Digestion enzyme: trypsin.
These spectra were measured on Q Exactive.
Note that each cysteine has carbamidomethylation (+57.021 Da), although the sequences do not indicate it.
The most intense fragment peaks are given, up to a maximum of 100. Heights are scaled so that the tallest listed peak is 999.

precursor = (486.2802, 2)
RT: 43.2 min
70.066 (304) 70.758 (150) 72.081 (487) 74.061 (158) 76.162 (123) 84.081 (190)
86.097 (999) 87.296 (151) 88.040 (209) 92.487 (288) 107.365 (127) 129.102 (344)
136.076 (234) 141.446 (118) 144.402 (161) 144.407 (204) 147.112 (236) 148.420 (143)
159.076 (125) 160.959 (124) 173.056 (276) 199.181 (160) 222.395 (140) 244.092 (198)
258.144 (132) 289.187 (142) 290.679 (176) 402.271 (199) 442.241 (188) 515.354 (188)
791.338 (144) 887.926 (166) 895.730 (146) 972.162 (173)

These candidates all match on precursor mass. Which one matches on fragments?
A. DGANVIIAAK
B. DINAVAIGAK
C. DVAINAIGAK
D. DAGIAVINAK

Candidate A. Match counts for b and y ions: 6 for A, 1 for B, 1 for C and 2 for D.

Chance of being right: 99%
Ion assignments:
y1+: 147.112
y3+: 289.187
y4+: 402.271
y5+: 515.354
b2+: 173.056
b3+: 244.092
y1-H2O+: 129.102
a1+: 88.040
imm. V: 72.081
imm. K-NH3: 84.081
imm. L/I: 86.097